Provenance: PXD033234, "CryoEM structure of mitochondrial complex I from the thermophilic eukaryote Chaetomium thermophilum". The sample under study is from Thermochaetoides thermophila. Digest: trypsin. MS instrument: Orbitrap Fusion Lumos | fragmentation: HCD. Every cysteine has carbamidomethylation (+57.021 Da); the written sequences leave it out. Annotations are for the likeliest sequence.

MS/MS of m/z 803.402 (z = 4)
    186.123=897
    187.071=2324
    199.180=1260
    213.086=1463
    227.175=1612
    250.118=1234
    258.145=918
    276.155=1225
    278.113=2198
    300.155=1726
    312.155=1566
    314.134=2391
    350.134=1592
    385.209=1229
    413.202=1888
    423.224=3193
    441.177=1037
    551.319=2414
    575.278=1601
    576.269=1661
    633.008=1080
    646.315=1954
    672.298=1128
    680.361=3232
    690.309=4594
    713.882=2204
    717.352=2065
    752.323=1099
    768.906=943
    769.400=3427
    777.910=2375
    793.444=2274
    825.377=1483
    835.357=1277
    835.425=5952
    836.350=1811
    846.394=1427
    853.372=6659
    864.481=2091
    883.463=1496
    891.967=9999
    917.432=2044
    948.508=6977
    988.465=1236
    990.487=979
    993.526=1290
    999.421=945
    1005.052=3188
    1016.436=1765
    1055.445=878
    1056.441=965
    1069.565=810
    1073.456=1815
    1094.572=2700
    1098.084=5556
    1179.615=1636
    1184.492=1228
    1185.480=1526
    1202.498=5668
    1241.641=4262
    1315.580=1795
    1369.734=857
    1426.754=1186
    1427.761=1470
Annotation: 186.123 -> int GK | 187.071 -> int GE | 199.180 -> int LL-CO | 213.086 -> int PD | 227.175 -> int LL | 250.118 -> int YN-CO | 258.145 -> y2-H2O | 276.155 -> y2 | 278.113 -> int YN | 300.155 -> int GEL | 312.155 -> int PDV | 314.134 -> b3 | 350.134 -> int YGE | 385.209 -> a4 | 413.202 -> b4 | 423.224 -> y3 | 441.177 -> int YNY | 551.319 -> y4 | 576.269 -> b5 | 672.298 -> b6-H2O | 680.361 -> y5 | 690.309 -> b6 | 713.882 -> y12²⁺ | 752.323 -> int PDVYNY | 768.906 -> y13-H2O²⁺ | 769.400 -> y13-NH3²⁺ | 777.910 -> y13²⁺ | 793.444 -> y6 | 825.377 -> a7 | 835.357 -> b7-H2O | 835.425 -> y14²⁺ | 836.350 -> b7-NH3 | 853.372 -> b7 | 864.481 -> y7 | 891.967 -> y15²⁺ | 948.508 -> y16²⁺ | 993.526 -> y8 | 1005.052 -> y17²⁺ | 1016.436 -> b8 | 1055.445 -> b9-H2O | 1056.441 -> b9-H2O+i | 1069.565 -> y18²⁺ | 1073.456 -> b9 | 1094.572 -> y9 | 1098.084 -> y19²⁺ | 1179.615 -> y20²⁺ | 1184.492 -> b10-H2O | 1185.480 -> b10-NH3 | 1202.498 -> b10 | 1241.641 -> y10 | 1315.580 -> b11 | 1369.734 -> y11 | 1426.754 -> y12 | 1427.761 -> y12+i
Leading candidate: TPDVYNYYGELLLDQGKFTEAIEKFEK
Confidence: 0.90
Competing matches: PTDVYNYYGELLLDQGKFTEAIEKFEK (0.05)
Two adjacent residues could be the other way round.
Mods: none
Calculated monoisotopic mass: 3209.5809 Da
Share of listed intensity explained: 90%
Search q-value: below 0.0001
From protein: Mitochondrial import receptor subunit-like protein (CTHT_0062880, G0SE88)
Species: Chaetomium thermophilum
Stretches of unproven order: T1-D3, E26-K27